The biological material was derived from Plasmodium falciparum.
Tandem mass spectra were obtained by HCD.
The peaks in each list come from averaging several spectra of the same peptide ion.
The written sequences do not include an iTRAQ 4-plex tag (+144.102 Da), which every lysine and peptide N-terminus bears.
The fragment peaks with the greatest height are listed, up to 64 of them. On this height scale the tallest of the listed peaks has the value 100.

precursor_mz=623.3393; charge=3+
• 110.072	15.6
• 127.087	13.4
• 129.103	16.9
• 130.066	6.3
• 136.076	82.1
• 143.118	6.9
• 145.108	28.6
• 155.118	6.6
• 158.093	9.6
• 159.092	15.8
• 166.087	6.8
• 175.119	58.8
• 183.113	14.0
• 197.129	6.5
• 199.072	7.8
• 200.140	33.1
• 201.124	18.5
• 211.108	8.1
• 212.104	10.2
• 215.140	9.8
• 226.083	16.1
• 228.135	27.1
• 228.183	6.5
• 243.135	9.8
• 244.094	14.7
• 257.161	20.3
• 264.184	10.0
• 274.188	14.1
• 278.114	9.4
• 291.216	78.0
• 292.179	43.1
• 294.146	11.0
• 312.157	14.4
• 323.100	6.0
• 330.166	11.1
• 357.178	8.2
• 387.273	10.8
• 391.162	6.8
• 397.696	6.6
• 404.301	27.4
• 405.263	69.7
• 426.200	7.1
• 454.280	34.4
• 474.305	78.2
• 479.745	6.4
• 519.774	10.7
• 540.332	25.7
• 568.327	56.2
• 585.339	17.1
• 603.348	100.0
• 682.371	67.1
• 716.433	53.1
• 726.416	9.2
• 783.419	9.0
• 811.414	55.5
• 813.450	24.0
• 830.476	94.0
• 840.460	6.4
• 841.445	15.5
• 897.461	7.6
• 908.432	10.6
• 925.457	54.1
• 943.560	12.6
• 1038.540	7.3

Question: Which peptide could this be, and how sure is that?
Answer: {"FLYNENINIESLVR": "very strong"}

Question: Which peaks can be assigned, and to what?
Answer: 136.076 -> imm Y; 145.108 -> whole tag; 158.093 -> y1-NH3; 175.119 -> y1; 183.113 -> SL-H2O internal; 200.140 -> NI-CO internal; 201.124 -> SL internal; 215.140 -> IE-CO internal; 226.083 -> NE-H2O internal; 228.135 -> NI internal; 243.135 -> IE internal; 244.094 -> NE internal; 257.161 -> y2-NH3; 264.184 -> a1; 274.188 -> y2; 278.114 -> YN internal; 292.179 -> b1; 312.157 -> IES-H2O internal; 330.166 -> IES internal; 357.178 -> ENI internal; 387.273 -> y3; 405.263 -> b2; 474.305 -> y4; 540.332 -> a3; 568.327 -> b3; 585.339 -> y5-H2O; 603.348 -> y5; 682.371 -> b4; 716.433 -> y6; 783.419 -> a5; 811.414 -> b5; 813.450 -> y7-NH3; 830.476 -> y7; 897.461 -> a6; 908.432 -> b6-NH3; 925.457 -> b6; 943.560 -> y8; 1038.540 -> b7

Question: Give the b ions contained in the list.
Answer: b1, b2, b3, b4, b5, b6 and b7.

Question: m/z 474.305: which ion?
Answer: The ion observed at m/z 474.305 is y4. It represents the last 4 residues (SLVR), charge 1+.

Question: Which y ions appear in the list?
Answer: y1, y2, y3, y4, y5, y6, y7 and y8.